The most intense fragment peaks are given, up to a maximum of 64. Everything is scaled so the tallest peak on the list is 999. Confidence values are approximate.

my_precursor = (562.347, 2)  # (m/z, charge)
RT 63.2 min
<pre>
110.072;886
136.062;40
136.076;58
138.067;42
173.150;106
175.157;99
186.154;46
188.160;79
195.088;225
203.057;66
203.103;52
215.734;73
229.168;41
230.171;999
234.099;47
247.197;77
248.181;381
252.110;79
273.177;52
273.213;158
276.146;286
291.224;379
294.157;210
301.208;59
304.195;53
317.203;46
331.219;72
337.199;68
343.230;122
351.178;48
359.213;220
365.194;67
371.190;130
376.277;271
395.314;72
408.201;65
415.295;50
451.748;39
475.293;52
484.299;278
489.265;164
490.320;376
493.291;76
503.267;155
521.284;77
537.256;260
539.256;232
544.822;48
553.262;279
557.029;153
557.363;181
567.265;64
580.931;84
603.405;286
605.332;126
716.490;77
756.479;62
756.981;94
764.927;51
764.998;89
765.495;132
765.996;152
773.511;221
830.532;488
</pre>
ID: GVHGGILNK[+229.1629], 0.50 / GVHGGLINK[+229.1629], 0.50
Measured neutral mass: 1122.679 Da
Annotation, assuming the first: cleaved tag at 230.171 | imm H at 110.072 | y6 at 830.532 | y2 at 490.320 | b3-H2O at 276.146 | y3 at 603.405 | y7^2 at 484.299 | y1 at 376.277 | y5 at 773.511 | b3 at 294.157 | internal HGG at 252.110 | b6 at 521.284 | y4 at 716.490 | a6 at 493.291 | internal HGGI at 365.194 | b5 at 408.201 | y5-NH3 at 756.479 | b4 at 351.178

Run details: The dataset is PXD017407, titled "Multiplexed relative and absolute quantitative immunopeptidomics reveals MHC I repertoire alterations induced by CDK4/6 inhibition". Sample from Homo sapiens. Sample conditions: strain: SK-MEL-28; material: cultured cells; extract: MHC class I immunoprecipitated peptides. Proteolysis: trypsin. Instrument used: Q Exactive HF. Fragmentation used: HCD.